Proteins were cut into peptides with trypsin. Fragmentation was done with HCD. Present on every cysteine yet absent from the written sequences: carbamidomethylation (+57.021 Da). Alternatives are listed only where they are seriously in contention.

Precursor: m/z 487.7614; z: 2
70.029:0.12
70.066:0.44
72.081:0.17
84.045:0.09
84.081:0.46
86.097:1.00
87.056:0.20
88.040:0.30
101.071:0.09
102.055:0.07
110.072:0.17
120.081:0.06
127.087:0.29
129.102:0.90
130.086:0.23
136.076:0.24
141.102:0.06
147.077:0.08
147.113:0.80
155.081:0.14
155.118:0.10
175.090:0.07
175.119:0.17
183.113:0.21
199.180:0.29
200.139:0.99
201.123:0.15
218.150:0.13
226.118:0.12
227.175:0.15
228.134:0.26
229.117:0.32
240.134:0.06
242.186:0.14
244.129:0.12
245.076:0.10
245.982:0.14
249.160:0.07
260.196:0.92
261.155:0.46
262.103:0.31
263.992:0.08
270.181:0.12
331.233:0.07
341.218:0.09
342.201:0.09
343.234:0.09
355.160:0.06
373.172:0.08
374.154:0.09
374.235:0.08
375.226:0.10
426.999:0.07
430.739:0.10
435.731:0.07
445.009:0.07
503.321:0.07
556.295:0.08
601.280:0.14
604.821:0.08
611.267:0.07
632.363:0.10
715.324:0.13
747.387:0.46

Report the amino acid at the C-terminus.
Lysine, symbol K.

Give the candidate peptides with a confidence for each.
#1 NLDEKDLK (0.99)

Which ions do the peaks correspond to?
84.045 -> Imm-E-H2O, 84.081 -> Imm-K-NH3, 86.097 -> Imm-L/I, 87.056 -> a1, 88.040 -> Imm-D, 102.055 -> Imm-E, 129.102 -> y1-H2O, 130.086 -> y1-NH3, 147.113 -> y1, 200.139 -> a2, 228.134 -> b2, 242.186 -> y2-H2O, 260.196 -> y2, 355.160 -> DEK-H2O internal, 373.172 -> DEK internal, 375.226 -> y3, 430.739 -> y7++, 503.321 -> y4, 632.363 -> y5, 715.324 -> b6, 747.387 -> y6

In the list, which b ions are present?
b2 and b6.

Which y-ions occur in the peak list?
y1, y2, y3, y4, y5, y6 and y7.